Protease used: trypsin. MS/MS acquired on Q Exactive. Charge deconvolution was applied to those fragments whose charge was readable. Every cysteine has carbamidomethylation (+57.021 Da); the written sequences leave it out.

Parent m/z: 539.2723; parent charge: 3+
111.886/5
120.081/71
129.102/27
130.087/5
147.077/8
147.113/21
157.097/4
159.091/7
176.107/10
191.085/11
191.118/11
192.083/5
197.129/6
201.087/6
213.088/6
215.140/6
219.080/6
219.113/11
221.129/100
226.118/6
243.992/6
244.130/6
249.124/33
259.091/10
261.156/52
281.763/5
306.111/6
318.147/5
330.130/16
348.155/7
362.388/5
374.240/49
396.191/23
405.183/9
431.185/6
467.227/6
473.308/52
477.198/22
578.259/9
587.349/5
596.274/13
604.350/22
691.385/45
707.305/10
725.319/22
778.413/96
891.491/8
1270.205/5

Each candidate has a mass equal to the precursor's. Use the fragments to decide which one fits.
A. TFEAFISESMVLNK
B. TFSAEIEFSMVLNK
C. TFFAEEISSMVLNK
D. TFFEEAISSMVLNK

Answer: C (TFFAEEISSMVLNK). Count the b and y ions that match: 8 for A, 7 for B, 13 for C and 11 for D.

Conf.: 0.99
Peak labels:
147.113 y(1)+
261.156 y(2)+
374.240 y(3)+
473.308 y(4)+
604.350 y(5)+
691.385 y(6)+
778.413 y(7)+
891.491 y(8)+
249.124 b(2)+
396.191 b(3)+
467.227 b(4)+
596.274 b(5)+
725.319 b(6)+
129.102 y(1)-H2O+
130.087 y(1)-NH3+
244.130 y(2)-NH3+
578.259 b(5)-H2O+
707.305 b(6)-H2O+
221.129 a(2)+
191.085 internal SM-CO
191.118 internal FA-CO
201.087 internal AE
219.080 internal SM
219.113 internal FA
259.091 internal EE
306.111 internal SSM
318.147 internal SMV
330.130 internal AEE
348.155 internal FAE
405.183 internal SSMV
477.198 internal FAEE
120.081 imm F